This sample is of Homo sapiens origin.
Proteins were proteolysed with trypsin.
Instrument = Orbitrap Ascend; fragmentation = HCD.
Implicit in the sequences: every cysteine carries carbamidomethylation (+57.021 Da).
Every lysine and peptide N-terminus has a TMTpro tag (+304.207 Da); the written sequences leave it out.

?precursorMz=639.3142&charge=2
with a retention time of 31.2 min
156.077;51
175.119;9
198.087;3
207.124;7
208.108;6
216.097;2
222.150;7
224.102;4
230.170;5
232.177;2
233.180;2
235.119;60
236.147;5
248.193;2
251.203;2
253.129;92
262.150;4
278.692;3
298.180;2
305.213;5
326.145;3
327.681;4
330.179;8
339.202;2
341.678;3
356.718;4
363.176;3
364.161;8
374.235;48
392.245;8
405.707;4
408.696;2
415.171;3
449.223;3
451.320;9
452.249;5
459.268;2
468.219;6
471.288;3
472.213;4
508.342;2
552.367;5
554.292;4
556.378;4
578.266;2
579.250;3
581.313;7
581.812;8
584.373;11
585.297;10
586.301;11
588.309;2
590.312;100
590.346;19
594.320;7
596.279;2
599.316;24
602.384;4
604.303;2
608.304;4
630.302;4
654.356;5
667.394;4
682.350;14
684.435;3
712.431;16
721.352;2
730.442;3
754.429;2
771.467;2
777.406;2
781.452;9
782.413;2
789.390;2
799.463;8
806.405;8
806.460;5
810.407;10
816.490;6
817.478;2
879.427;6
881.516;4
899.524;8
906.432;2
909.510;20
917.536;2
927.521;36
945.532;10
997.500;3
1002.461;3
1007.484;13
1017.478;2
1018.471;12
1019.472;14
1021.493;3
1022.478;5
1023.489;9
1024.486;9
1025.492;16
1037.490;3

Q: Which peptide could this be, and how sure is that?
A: S(+79.97)PLQSQPH
ID confidence: 99%

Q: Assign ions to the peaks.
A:
y1 156.077
y2 253.129
y4 468.219
y5 596.279
b1 472.213
b3 682.350
b4 810.407
b6 1025.492
y2-H2O 235.119
y3-H2O 363.176
y3-NH3 364.161
y5-H2O 578.266
y5-NH3 579.250
y7-NH3 789.390
b2-H3PO4 471.288
b3-H3PO4 584.373
b4-H3PO4 712.431
b5-H3PO4 799.463
b5-H2O 879.427
b6-H3PO4 927.521
b6-H2O 1007.484
a3 654.356
a4 782.413
a6 997.500
prec-H2O^2+ 630.302
int. PLQ 339.202
int. PLQSQ 554.292
tag ion 305.213

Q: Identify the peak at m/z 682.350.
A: For m/z 682.350, the assignment is b3: the first 3 residues (SPL), charge 1+.